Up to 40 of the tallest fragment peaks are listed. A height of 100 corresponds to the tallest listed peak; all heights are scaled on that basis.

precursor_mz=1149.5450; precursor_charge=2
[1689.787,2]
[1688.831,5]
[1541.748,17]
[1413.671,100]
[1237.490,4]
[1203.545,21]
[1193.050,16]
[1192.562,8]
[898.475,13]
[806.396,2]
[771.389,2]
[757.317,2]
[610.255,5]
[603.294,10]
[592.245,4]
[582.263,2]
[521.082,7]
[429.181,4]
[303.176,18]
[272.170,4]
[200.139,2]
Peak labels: 303.176: y3, 429.181: b4-18, 592.245: b5-18, 610.255: b5, 757.317: b6, 771.389: y14^2+, 1203.545: y11, 1413.671: y13, 1541.748: y14, 1688.831: y15
Candidates, best first:
  MVDTYFKPLPGYYFTGDGAR: 0.90
Modifications: none
Calculated monoisotopic mass: 2297.0827 Da
Cleavages seen: 5 of 19
Organism: Pseudomonas putida
Precursor neutral mass: 2297.075 Da

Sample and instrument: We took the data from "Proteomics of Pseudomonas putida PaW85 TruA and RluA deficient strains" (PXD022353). Sample origin: Pseudomonas putida KT2440. Sample conditions: strain: PaW85 (KT2440 isogenic); material: whole cells; genotype: rluA deletion; medium: M9 glucose + casamino acids; time: mid-log phase. Cleaved with trypsin. Recorded on LTQ Orbitrap XL.